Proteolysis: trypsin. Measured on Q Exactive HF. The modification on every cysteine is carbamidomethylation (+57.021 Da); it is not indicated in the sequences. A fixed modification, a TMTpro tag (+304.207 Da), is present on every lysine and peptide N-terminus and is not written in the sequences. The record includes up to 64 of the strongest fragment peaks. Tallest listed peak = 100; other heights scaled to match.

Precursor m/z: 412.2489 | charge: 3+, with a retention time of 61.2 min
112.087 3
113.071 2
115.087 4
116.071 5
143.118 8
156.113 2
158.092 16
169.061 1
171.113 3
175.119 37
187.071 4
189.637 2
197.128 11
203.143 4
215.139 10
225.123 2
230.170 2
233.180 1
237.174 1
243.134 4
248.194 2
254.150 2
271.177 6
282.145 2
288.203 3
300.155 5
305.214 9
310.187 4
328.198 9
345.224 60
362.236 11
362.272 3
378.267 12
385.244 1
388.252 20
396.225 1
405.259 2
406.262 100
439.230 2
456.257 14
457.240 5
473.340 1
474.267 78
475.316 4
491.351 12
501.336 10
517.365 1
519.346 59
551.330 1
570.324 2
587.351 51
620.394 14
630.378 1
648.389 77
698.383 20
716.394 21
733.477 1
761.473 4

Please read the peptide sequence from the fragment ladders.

The uncharged mass of the precursor at m/z 412.2489 (3+) is 1233.725 Da.

Reading the y ions from the C-terminus, with water plus a proton (19.018) as the start:
y1 175.119: +156.101 = R
y2 288.203: +113.084 = L/I
y3 345.224: +57.021 = G
y4 474.267: +129.043 = E
y5 587.351: +113.084 = L/I
y6 716.394: +129.043 = E
End of the y ladder to MH+: 518.34 = possibly L/I + T, after taking off the terminal +304.21

b ions in order from the N-terminus, measured from a proton (1.007):
b1 406.262: +405.255 = T with the terminal +304.21
b2 519.346: +113.084 = L/I
b3 648.389: +129.043 = E
b4 761.473: +113.084 = L/I

The peptide assignment is TIEIEGLR, for which the calculated mass is 1233.725 Da. The masses do not tell L from I, so that choice is not read from the ladders.

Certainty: very strong
Assigned peaks: 175.119 -> y1 | 288.203 -> y2 | 345.224 -> y3 | 474.267 -> y4 | 587.351 -> y5 | 716.394 -> y6 | 406.262 -> b1 | 519.346 -> b2 | 648.389 -> b3 | 761.473 -> b4 | 158.092 -> y1-NH3 | 271.177 -> y2-NH3 | 328.198 -> y3-NH3 | 456.257 -> y4-H2O | 457.240 -> y4-NH3 | 570.324 -> y5-NH3 | 698.383 -> y6-H2O | 501.336 -> b2-H2O | 630.378 -> b3-H2O | 378.267 -> a1 | 491.351 -> a2 | 620.394 -> a3 | 733.477 -> a4 | 143.118 -> int GL-CO | 169.061 -> int EG-H2O | 171.113 -> int GL | 187.071 -> int EG | 215.139 -> int IE-CO | 225.123 -> int IE-H2O | 243.134 -> int IE | 282.145 -> int IEG-H2O | 300.155 -> int IEG | 112.087 -> immonium R-NH3 | 305.214 -> whole tag